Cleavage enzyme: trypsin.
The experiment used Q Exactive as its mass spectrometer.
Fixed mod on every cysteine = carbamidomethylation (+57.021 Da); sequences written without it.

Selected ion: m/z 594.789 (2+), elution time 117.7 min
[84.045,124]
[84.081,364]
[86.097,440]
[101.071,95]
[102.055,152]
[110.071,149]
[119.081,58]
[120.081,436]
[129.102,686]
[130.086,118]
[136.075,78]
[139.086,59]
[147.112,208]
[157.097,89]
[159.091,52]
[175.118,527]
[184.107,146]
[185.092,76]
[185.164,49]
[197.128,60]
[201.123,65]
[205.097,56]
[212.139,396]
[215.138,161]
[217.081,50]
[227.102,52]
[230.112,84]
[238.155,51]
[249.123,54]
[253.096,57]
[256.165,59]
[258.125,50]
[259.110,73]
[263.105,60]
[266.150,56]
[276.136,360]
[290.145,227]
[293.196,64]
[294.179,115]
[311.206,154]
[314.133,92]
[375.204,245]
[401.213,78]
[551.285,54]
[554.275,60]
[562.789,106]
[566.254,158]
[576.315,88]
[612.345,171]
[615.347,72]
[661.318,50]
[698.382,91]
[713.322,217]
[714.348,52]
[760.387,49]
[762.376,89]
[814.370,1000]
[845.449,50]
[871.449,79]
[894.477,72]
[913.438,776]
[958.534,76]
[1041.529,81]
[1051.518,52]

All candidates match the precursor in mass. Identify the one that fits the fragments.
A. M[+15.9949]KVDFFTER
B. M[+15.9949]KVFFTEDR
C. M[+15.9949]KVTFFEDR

Option: C; peptide: M[+15.9949]KVTFFEDR. Number of matched b and y ions: 6 for A, 7 for B and 9 for C.

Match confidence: 99%
Peak labels:
814.370 → y6
913.438 → y7
175.118 → y1
120.081 → immonium F
212.139 → b2-CH4SO
84.081 → immonium K-NH3
276.136 → b2
375.204 → b3
290.145 → y2
713.322 → y5
566.254 → y4
311.206 → b3-CH4SO
102.055 → immonium E
84.045 → immonium E-H2O
562.789 → precursor-CH4SO++
1041.529 → y8
259.110 → b2-NH3
201.123 → VT internal
249.123 → TF internal
258.125 → b2-H2O